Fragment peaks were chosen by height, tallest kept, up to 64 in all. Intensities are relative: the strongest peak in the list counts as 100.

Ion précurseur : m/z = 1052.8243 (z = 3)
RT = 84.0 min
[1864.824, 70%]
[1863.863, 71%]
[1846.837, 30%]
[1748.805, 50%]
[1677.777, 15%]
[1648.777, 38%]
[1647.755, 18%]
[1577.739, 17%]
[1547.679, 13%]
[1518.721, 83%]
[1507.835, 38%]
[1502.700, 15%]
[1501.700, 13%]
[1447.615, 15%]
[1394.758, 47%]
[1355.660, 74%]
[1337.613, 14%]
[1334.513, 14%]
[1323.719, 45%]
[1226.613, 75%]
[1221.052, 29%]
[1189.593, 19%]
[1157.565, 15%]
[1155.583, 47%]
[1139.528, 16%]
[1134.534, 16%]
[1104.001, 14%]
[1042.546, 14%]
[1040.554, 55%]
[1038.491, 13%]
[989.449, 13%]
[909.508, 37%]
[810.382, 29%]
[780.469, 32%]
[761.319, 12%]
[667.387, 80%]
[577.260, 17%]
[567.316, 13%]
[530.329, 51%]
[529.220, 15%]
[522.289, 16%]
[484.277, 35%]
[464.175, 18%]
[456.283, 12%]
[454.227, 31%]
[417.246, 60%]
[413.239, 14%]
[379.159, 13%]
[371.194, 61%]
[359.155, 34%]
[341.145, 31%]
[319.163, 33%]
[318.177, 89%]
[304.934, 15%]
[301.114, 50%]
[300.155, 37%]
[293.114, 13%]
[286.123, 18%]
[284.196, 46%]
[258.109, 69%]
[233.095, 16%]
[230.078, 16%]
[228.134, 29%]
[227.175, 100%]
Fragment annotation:
| m/z | ion |
|---|---|
| 227.175 | b2 |
| 233.095 | internal TM |
| 258.109 | internal GEA |
| 284.196 | b3 |
| 293.114 | internal EY |
| 300.155 | internal LGE |
| 318.177 | y3 |
| 359.155 | internal GEAT |
| 371.194 | internal LGEA |
| 413.239 | b4 |
| 417.246 | y4 |
| 456.283 | a5 |
| 484.277 | b5 |
| 530.329 | y5 |
| 567.316 | b6-H2O |
| 667.387 | y6 |
| 780.469 | y7 |
| 909.508 | y8 |
| 1040.554 | y9 |
| 1104.001 | y19++ |
| 1155.583 | y10 |
| 1221.052 | y21++ |
| 1226.613 | y11 |
| 1355.660 | y12 |
| 1501.700 | y13-NH3 |
| 1502.700 | y13-NH3 isotope |
| 1518.721 | y13 |
| 1647.755 | y14 |
| 1748.805 | y15 |
Putative peptide: ILGEATMYADN(+0.98)IDTEYEADMELHLVNGK
P(correct): 0.55
Lower-ranked matches: ILGEATMYADNIDTEYEADMELHLVNGK via the M+1 peak (0.15)
The extra dalton could be deamidation or an isotope peak.
Precursor neutral mass: 3155.451 Da

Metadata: organism=Dreissena polymorpha. The digesting enzyme was trypsin. MS used: Q Exactive HF.